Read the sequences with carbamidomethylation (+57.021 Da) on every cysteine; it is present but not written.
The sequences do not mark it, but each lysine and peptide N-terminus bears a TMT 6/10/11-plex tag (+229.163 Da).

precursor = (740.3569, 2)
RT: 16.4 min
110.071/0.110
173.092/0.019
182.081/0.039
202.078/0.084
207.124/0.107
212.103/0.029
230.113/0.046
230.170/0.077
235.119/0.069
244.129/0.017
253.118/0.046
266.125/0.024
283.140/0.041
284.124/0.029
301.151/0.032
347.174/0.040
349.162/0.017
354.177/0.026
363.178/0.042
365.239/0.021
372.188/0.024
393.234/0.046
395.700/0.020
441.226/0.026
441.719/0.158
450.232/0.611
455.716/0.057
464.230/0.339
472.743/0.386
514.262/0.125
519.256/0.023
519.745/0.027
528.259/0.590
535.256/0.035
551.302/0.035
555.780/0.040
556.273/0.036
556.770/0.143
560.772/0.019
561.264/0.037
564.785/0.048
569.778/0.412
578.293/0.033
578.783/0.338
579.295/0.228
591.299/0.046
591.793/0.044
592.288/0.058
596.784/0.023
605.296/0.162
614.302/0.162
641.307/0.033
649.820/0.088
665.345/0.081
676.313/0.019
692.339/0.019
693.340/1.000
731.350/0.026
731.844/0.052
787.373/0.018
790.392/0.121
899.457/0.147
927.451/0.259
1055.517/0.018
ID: YGENPHQTAAY, 99%
Monoisotopic mass: 1478.6993 Da
Explained intensity: 71%
Backbone bonds with an ion: 9 of 10
Observed mass: 1478.699 Da
Peak annotations:
110.071/0.110 "H immonium"
173.092/0.019 "TA internal"
182.081/0.039 "y1"
202.078/0.084 "?"
207.124/0.107 "PH-CO internal"
212.103/0.029 "NP internal"
230.113/0.046 "QT internal"
230.170/0.077 "tag ion"
235.119/0.069 "PH internal"
244.129/0.017 "TAA internal"
253.118/0.046 "y2"
266.125/0.024 "HQ internal"
283.140/0.041 "QTA-H2O internal"
284.124/0.029 "?"
301.151/0.032 "QTA internal"
347.174/0.040 "?"
349.162/0.017 "NPH internal"
354.177/0.026 "?"
363.178/0.042 "PHQ internal"
365.239/0.021 "a1"
372.188/0.024 "QTAA internal"
393.234/0.046 "b1"
395.700/0.020 "?"
441.226/0.026 "?"
441.719/0.158 "?"
450.232/0.611 "?"
455.716/0.057 "b6-NH3(2+)"
464.230/0.339 "b6(2+)"
472.743/0.386 "?"
514.262/0.125 "?"
519.256/0.023 "b7-H2O(2+)"
519.745/0.027 "b7-NH3(2+)"
528.259/0.590 "b7(2+)"
535.256/0.035 "y5-H2O"
551.302/0.035 "a3"
555.780/0.040 "?"
556.273/0.036 "?"
556.770/0.143 "?"
560.772/0.019 "?"
561.264/0.037 "?"
564.785/0.048 "?"
569.778/0.412 "b8-H2O(2+)"
578.293/0.033 "?"
578.783/0.338 "b8(2+)"
579.295/0.228 "b3"
591.299/0.046 "?"
591.793/0.044 "?"
592.288/0.058 "?"
596.784/0.023 "?"
605.296/0.162 "b9-H2O(2+)"
614.302/0.162 "b9(2+)"
641.307/0.033 "b10-NH3(2+)"
649.820/0.088 "b10(2+)"
665.345/0.081 "a4"
676.313/0.019 "b4-NH3"
692.339/0.019 "?"
693.340/1.000 "b4"
731.350/0.026 "precursor-H2O(2+)"
731.844/0.052 "precursor-NH3(2+)"
787.373/0.018 "y7"
790.392/0.121 "b5"
899.457/0.147 "a6"
927.451/0.259 "b6"
1055.517/0.018 "b7"

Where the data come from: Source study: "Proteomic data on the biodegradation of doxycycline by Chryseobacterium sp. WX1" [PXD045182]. Biological source: Chryseobacterium sp. P567. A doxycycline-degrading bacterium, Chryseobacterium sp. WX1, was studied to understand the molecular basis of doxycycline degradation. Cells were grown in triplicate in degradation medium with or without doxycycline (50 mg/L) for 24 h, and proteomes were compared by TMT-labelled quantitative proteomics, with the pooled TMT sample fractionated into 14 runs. Conditions of this sample: strain: WX1; material: cells; time: 24 h; medium: doxycycline degradation medium. Digestion: trypsin. Instrument: Orbitrap Exploris 480 (fragmentation by HCD).